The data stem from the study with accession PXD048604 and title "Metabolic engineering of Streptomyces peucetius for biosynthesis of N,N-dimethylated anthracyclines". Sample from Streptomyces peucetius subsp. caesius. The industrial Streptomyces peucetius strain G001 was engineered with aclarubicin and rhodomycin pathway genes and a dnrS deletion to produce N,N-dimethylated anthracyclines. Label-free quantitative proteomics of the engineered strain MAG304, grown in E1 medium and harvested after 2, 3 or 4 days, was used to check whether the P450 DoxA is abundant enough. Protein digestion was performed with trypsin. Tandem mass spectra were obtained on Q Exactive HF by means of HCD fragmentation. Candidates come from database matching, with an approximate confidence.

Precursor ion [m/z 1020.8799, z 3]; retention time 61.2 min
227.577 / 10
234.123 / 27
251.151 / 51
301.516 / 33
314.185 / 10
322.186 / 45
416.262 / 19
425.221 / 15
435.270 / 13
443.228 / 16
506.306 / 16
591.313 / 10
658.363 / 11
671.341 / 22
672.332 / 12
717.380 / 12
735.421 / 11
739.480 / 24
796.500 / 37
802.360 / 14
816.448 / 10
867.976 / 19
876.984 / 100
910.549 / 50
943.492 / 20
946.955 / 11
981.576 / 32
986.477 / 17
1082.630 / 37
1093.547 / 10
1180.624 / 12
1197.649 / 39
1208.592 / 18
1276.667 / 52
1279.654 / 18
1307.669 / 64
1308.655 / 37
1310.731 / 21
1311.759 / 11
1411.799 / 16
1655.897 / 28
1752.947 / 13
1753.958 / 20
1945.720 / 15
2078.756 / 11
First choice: IHALATGAKDDDVPPFTLDTADGPLLGALR - 0.90
Modified residues: none
Calculated mass: 3059.5928 Da
Bonds covered: 11 of 29
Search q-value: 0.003
Residues the ladder does not order: I1-H2, T6-A8, K9-D11, P14-D22, P24-L26, G27-R30
Peak identities:
| m/z | ion |
|---|---|
| 251.151 | b2 |
| 322.186 | b3 |
| 416.262 | y4 |
| 435.270 | b4 |
| 443.228 | PPFT internal |
| 506.306 | b5 |
| 591.313 | y12-17^2 |
| 671.341 | PPFTLD internal |
| 735.421 | b8 |
| 739.480 | y7 |
| 796.500 | y8 |
| 1093.547 | b11 |
| 1180.624 | y12-18 |
| 1208.592 | b12 |
| 1279.654 | a13 |
| 1307.669 | b13 |
| 1753.958 | y17 |